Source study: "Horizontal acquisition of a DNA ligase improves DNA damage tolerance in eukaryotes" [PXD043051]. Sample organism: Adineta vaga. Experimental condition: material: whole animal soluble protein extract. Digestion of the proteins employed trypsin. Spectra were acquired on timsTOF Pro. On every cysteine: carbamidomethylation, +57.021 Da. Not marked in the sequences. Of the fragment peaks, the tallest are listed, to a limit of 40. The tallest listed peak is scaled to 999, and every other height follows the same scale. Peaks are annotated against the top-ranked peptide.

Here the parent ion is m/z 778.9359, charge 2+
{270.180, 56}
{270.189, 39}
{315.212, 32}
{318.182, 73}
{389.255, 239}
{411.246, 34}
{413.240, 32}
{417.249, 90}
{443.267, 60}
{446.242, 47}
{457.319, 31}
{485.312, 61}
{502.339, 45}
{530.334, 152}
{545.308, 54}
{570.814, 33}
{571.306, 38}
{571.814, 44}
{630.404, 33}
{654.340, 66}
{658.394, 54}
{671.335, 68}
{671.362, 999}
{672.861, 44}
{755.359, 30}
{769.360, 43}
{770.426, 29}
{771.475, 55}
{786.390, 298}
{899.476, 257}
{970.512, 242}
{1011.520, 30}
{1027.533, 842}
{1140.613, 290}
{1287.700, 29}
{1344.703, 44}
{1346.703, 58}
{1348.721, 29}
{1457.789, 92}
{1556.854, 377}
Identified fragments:
270.18 b3
318.18 internal LGF
389.26 a4
411.25 y3
417.25 b4
502.34 a5
530.33 b5
570.81 y10(2+)
654.34 y5-17
658.39 b7
671.36 y5
672.86 y12(2+)
769.36 y6-17
770.43 precursor-17(2+)
771.48 b8
786.39 y6
899.48 y7
970.51 y8
1027.53 y9
1140.61 y10
1287.70 y11
1344.70 y12
1457.79 y13
1556.85 precursor
Candidate: VLGFLGAIDPYHVR
Confidence: near certain
Not ruled out: none in contention
Modifications: none | Formula: C74H113N19O18 | Monoisotopic mass: 1555.8511 Da | Bonds covered: 10 of 13 | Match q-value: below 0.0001 | Order taken from the database: P10-Y11, H12-R14